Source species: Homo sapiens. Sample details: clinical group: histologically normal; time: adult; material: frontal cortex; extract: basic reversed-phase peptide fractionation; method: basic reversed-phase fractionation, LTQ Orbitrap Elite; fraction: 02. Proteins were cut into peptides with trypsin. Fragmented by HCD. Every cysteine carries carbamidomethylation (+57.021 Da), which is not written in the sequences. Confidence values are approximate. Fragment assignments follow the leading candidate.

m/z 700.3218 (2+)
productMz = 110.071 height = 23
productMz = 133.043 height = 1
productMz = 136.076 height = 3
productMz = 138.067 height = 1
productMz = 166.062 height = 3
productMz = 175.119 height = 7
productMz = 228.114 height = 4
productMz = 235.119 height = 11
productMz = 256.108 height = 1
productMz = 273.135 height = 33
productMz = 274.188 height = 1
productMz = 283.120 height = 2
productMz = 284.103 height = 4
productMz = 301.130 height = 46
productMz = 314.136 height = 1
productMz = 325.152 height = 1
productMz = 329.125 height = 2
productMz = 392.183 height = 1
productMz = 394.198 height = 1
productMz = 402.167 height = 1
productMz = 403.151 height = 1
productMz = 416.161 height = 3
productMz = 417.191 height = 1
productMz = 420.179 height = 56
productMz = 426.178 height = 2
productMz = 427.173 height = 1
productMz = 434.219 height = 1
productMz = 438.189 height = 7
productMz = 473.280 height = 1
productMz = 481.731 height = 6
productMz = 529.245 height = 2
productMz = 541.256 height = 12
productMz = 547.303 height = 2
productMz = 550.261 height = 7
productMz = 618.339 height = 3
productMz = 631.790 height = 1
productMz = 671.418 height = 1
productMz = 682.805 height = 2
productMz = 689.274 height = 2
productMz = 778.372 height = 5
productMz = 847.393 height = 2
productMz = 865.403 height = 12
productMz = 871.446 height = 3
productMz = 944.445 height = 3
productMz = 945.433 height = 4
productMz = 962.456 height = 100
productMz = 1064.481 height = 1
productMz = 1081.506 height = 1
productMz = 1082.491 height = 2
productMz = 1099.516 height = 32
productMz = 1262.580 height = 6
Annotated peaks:
110.07 Imm-H
133.04 Imm-C(cam)
136.08 Imm-Y
175.12 y1
235.12 int. HP
273.14 a2
274.19 y2
283.12 b2-H2O
301.13 b2
416.16 int. PSCA
417.19 y3-NH3
420.18 b3-H2O
427.17 b7 2+
434.22 y3
438.19 b3
481.73 y8 2+
529.25 int. PSCAL
541.26 y9-H2O 2+
547.30 y4
550.26 y9 2+
618.34 y5
631.79 y10 2+
689.27 int. PSCALC
778.37 y6
847.39 y7-H2O
865.40 y7
944.45 y8-H2O
945.43 y8-NH3
962.46 y8
1081.51 y9-H2O
1082.49 y9-NH3
1099.52 y9
1262.58 y10
Possible sequences: {"HYHPSCALCVR": "99%"}
Molecular formula: C59H90N20O16S2
Calculated monoisotopic mass: 1398.6285 Da
Mass error: +0.4 ppm
Cleavages seen: 10 of 10
Taxon: Homo sapiens
Order not fixed by the main ion series: none